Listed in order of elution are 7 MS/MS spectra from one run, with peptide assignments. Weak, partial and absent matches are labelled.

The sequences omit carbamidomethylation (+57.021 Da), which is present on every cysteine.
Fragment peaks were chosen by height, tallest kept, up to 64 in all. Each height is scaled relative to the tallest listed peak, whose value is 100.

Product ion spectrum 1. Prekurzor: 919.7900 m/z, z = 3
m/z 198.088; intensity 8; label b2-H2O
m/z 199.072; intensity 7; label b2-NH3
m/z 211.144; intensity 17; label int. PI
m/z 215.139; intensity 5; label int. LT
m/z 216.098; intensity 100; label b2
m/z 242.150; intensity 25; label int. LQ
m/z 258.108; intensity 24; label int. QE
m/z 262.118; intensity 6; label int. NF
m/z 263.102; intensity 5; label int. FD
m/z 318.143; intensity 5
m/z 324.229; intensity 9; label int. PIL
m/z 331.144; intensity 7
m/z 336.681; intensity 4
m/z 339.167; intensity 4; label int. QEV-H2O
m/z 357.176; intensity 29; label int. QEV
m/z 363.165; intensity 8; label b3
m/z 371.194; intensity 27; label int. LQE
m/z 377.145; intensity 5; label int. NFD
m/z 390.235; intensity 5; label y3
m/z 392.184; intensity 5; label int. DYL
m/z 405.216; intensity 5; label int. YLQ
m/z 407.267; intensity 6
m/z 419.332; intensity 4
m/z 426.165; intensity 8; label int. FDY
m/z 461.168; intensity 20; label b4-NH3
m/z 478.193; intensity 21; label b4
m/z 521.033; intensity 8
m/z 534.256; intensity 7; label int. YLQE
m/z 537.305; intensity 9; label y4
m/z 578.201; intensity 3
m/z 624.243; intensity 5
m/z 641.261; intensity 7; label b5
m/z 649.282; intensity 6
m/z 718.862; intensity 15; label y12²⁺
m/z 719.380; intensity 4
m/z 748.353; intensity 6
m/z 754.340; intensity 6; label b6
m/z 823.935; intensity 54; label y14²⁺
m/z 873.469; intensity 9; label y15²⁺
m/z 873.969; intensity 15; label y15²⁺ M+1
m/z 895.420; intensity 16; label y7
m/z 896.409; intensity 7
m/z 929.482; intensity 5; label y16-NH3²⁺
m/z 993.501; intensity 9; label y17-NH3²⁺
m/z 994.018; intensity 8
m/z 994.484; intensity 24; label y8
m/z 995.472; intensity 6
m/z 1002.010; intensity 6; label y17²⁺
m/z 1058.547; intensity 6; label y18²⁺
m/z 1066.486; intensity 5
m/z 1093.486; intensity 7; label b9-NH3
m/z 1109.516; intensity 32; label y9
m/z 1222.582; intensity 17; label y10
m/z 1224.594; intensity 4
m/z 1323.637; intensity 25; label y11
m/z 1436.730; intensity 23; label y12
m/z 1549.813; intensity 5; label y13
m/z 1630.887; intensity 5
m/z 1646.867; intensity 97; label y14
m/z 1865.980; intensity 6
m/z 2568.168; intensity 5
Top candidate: TNFDYLQEVPILTLDVNEDFKDK selected as M+1
How sure: 75%
Runners-up: TNFDYLQ[Deamidated]EVPILTLDVNEDFKDK, 15%
Protein: Deoxycytidine kinase (DCK, P27707) | Residues: 223-245

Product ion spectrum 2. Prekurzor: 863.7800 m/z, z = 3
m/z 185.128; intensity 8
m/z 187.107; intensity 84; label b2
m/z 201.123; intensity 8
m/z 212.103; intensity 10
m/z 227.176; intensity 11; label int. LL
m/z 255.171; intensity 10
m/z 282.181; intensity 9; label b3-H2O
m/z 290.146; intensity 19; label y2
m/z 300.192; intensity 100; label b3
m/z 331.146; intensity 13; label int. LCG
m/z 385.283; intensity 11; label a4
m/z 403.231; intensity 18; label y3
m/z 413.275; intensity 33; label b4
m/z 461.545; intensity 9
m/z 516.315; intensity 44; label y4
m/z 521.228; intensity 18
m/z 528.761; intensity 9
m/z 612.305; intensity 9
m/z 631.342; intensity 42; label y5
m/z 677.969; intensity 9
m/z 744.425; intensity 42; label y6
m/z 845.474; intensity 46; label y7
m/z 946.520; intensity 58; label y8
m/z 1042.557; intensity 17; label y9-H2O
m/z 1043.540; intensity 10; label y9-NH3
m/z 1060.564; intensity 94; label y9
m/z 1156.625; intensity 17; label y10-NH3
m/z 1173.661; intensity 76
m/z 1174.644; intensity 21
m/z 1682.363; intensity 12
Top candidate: SVLLCGIEAQ[Deamidated]ACILNTTLDLLDR
How sure: 85%
Runners-up: SVLLCGIEAQACILNTTLDLLDR selected as M+1, 10%
PTMs: deamidation on Q10 | Theoretical neutral mass: 2588.3190 Da | Cleavages seen: 11 of 22 | Protein: Isochorismatase domain-containing protein 2 (ISOC2, Q96AB3) | Residues: 103-125

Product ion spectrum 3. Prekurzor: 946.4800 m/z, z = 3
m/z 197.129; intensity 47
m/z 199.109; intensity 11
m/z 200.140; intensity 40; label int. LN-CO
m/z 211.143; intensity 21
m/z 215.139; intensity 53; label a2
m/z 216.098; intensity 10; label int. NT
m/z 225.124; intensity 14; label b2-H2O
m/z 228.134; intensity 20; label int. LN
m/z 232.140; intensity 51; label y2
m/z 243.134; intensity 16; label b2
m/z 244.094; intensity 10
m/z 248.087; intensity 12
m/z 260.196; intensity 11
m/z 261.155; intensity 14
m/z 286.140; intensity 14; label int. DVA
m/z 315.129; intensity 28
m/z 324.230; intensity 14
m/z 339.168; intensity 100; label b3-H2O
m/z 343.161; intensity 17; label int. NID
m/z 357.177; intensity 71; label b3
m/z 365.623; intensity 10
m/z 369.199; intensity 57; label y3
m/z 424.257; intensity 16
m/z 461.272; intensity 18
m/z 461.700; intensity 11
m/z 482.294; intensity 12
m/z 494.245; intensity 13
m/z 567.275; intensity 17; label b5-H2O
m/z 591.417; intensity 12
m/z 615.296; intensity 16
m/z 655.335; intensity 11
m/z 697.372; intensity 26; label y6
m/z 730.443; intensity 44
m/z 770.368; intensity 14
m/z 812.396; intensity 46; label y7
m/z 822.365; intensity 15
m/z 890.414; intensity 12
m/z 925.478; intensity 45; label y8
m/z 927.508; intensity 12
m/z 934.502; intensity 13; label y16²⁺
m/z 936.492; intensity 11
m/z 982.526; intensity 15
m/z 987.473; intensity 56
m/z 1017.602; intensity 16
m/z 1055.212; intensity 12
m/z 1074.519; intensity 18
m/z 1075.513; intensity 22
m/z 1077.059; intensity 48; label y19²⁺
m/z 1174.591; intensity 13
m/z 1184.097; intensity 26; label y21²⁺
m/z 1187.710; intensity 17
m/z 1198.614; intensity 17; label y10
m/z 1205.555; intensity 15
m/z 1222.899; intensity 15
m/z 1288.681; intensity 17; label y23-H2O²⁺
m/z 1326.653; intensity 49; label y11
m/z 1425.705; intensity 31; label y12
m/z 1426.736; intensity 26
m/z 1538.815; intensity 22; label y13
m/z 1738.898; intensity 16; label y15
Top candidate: ELNIDVADVESLLVQCILDNTIHGR selected as M+1
How sure: 90%
PTMs: only the fixed ones | Theoretical neutral mass: 2835.4437 Da | Cleavages seen: 15 of 24 | Protein: COP9 signalosome complex subunit 2 (COPS2, P61201) | Residues: 377-401

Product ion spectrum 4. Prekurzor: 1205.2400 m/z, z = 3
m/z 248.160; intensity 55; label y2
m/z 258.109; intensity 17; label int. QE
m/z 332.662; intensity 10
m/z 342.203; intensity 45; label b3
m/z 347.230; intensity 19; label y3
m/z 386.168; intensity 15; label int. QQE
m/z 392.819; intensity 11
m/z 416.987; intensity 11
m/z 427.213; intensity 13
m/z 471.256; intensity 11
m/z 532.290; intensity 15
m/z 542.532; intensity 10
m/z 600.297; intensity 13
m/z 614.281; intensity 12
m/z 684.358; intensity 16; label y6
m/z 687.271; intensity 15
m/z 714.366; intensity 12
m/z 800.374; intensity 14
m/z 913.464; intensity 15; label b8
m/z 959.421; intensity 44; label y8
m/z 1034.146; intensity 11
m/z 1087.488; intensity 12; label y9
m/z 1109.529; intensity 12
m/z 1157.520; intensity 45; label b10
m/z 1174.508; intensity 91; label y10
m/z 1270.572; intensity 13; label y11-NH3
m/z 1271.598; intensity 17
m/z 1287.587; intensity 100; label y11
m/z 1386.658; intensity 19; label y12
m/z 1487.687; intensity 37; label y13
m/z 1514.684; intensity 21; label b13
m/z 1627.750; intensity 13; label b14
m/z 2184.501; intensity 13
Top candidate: IIDLEEAEDEIEDIQQEITVLSQCDSSYVTK selected as M+1
How sure: 90%
PTMs: only the fixed ones | Theoretical neutral mass: 3611.6924 Da | Cleavages seen: 14 of 30 | Protein: Serine/threonine-protein kinase 26 (STK26, Q9P289) | Residues: 54-84

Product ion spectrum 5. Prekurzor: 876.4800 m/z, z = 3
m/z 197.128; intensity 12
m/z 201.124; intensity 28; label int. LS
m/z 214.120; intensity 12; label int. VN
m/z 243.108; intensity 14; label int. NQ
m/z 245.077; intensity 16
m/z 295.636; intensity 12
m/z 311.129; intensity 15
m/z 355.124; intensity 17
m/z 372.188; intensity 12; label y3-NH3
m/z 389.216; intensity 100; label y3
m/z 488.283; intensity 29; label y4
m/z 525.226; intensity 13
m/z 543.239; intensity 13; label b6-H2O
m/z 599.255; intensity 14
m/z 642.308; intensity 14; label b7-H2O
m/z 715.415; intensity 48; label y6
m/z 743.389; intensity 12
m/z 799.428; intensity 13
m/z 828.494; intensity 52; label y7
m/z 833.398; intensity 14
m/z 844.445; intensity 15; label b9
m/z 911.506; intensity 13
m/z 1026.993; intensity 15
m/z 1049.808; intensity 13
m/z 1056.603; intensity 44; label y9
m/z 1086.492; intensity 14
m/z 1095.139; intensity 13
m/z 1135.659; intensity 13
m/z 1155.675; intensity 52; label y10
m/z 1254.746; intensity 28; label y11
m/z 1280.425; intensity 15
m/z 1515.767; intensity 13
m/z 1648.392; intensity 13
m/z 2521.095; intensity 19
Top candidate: TSVDSAVAINDLSVVVDLLNIVNQK selected as M+1
How sure: 75%
Runners-up: TSVDSAVAIN[Deamidated]DLSVVVDLLNIVNQK, 15%
Protein: Katanin p80 WD40 repeat-containing subunit B1 (KATNB1, Q9BVA0) | Residues: 523-547

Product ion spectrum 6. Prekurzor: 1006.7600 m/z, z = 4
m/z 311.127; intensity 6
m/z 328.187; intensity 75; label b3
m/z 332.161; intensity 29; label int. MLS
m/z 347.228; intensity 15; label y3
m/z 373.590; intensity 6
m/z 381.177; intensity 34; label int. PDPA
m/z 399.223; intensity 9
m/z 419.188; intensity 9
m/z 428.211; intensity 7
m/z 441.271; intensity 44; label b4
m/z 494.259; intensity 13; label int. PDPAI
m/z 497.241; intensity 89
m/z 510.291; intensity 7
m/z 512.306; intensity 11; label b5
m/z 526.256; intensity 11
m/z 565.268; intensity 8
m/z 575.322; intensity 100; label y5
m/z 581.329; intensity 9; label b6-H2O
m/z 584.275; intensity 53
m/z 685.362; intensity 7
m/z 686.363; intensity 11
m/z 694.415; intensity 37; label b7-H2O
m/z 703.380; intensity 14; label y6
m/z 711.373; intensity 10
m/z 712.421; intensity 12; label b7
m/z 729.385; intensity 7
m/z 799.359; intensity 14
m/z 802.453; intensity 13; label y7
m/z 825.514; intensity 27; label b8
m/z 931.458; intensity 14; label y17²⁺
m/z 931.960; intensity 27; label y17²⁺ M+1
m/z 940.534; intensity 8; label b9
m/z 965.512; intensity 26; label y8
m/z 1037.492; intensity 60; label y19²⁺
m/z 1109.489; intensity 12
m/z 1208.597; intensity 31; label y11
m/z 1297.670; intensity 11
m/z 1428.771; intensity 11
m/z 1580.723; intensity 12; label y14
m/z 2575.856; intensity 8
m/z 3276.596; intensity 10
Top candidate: DVLIASLLDVLNNEEAQLPDPAIEDQGGEYVQPMLSK
How sure: 90%
PTMs: none | Theoretical neutral mass: 4023.0034 Da | Cleavages seen: 15 of 36 | Protein: Transport and Golgi organization protein 2 homolog (TANGO2, Q6ICL3) | Residues: 187-223

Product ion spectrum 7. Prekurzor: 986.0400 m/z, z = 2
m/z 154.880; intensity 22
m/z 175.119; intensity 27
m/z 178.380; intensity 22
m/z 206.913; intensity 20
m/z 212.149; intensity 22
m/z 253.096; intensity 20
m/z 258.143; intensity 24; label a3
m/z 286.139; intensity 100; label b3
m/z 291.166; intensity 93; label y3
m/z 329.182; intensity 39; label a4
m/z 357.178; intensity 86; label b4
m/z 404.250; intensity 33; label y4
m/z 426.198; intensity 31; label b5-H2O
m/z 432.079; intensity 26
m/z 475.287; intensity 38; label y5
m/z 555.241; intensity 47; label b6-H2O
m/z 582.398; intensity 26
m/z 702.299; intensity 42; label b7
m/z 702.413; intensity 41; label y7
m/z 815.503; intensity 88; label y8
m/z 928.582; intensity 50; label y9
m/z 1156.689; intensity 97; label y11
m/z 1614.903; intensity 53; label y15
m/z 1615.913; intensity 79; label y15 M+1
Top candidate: N[Deamidated]GLASEEIDILLNIALSGK
How sure: 99%
PTMs: deamidation on N1 | Theoretical neutral mass: 1970.0572 Da | Cleavages seen: 10 of 18 | Protein: Centromere protein I (CENPI, Q92674) | Residues: 102-120

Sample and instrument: Sample: Homo sapiens. Sample details: material: cord blood-derived erythroid cells; fraction: SCX fraction 4; method: Q Exactive, label-free. Peptides were produced with trypsin as the protease. Precursor fragmentation: HCD.